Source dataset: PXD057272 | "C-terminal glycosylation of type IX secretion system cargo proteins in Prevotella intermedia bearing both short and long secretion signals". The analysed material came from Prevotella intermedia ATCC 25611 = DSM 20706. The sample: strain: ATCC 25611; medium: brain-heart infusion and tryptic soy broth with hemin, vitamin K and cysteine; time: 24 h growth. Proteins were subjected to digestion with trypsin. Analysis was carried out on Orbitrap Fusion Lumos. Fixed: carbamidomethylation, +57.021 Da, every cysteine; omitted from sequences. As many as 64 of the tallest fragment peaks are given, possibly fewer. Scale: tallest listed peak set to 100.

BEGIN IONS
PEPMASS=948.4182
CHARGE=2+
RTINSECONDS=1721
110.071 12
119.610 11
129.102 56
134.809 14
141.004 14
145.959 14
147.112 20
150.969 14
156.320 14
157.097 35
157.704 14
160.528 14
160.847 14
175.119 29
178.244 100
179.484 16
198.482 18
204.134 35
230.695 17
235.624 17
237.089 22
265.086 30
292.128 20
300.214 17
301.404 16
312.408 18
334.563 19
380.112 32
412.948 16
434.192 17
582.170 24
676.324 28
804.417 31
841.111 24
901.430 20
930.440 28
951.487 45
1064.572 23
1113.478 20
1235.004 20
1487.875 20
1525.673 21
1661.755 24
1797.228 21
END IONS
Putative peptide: TM(+31.99)DSDSYLFKGETANGK
Match confidence: 85%
Next best: anything else (15%)
Modified residues: dioxidation on M2; Molecular formula: C79H122N20O32S; Monoisotopic mass: 1894.8255 Da; Mass error: -1.9 ppm; Explained intensity: 34%; Cleavages seen: 9 of 16; Protein: Uncharacterized protein (CUC04_06410, A0A2G9IH31); Residues: 1036-1052; Protein's organism: Prevotella intermedia; Neutral mass: 1894.822 Da; Stretches of unproven order: T1-M2, S4-D5, S6-Y7, G11-N15
Peak identities: 129.102 -> y1-H2O, 147.112 -> y1, 204.134 -> y2, 237.089 -> a2, 265.086 -> b2, 380.112 -> b3, 582.170 -> b5, 676.324 -> y7, 804.417 -> y8, 951.487 -> y9, 1064.572 -> y10